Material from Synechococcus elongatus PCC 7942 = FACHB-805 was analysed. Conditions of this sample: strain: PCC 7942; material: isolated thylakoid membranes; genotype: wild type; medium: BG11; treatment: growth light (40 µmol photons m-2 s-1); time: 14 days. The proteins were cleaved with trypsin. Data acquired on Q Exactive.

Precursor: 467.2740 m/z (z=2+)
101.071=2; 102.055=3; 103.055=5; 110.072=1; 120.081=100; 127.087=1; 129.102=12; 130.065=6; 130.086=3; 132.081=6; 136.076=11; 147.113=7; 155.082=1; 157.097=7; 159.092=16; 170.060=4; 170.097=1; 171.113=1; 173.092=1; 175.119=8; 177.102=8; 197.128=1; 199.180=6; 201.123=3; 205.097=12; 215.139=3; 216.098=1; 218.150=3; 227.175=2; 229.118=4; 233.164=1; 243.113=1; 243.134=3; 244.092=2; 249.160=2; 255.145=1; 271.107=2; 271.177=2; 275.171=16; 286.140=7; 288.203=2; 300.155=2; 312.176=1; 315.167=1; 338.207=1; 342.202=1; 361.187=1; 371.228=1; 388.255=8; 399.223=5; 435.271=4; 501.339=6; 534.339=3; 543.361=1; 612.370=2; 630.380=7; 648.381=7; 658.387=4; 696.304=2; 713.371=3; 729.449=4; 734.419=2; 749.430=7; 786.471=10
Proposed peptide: FGVELIGAK [0.99]
Mods: none
Elemental formula: C44H72N10O12
Intensity explained: 66%
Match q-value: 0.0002
Protein match: Carbamoyl phosphate synthase large chain (carB, Q31QC6)
Protein positions: 111-119
Residues the ladder does not order: none
Assignments:
102.055,imm. E
120.081,imm. F
129.102,y1-H2O
130.086,y1-NH3
147.113,y1
157.097,internal GV
171.113,internal IG
177.102,a2
199.180,internal LI-CO
201.123,y2-NH3
205.097,b2
215.139,internal EL-CO
218.150,y2
227.175,internal LI
229.118,internal VE
243.134,internal EL
275.171,y3
286.140,internal GVE
342.202,internal VEL
371.228,y4-NH3
388.255,y4
399.223,internal GVEL
501.339,y5
612.370,y6-H2O
630.380,y6
729.449,y7
786.471,y8